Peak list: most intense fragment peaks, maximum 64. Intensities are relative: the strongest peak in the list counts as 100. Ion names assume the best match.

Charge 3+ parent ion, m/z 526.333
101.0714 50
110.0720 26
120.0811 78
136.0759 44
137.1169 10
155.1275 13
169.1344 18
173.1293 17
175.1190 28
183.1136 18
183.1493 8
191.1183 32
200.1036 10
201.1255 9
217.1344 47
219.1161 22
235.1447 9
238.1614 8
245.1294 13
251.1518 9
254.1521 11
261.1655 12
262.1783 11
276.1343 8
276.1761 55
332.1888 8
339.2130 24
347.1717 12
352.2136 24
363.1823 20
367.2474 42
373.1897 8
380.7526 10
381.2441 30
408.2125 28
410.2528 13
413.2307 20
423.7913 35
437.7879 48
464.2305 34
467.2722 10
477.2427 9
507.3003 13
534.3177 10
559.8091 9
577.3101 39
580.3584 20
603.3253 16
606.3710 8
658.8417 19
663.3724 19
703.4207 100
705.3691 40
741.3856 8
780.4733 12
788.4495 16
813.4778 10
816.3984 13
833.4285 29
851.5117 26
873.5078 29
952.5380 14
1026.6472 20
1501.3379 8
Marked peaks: 101.0714 [imm. Q]; 254.1521 [y4^2+]; 261.1655 [y2-NH3]; 276.1761 [b4^2+]; 352.2136 [y6^2+]; 381.2441 [b6^2+]; 437.7879 [b7^2+]; 507.3003 [y4]; 534.3177 [b4-NH3]; 606.3710 [y5]; 703.4207 [y6]; 1026.6472 [y9]
Peptide: R(+6)R(+6)PEPIIPVTQPR(+6)
Confidence: tentative

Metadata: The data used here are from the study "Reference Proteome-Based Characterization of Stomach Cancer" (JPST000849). Organism of origin: Homo sapiens. Gastric cancer cell lysates mixed with a heavy SILAC-labelled reference proteome, digested, peptides fractionated, and fractions analysed by LC-MS/MS on a Q Exactive. Conditions of this sample: strain: SNU-1; material: cells; health: stomach cancer; fraction: fraction 7. The proteins had been digested by trypsin. Spectra were acquired by HCD fragmentation; the instrument was Q Exactive.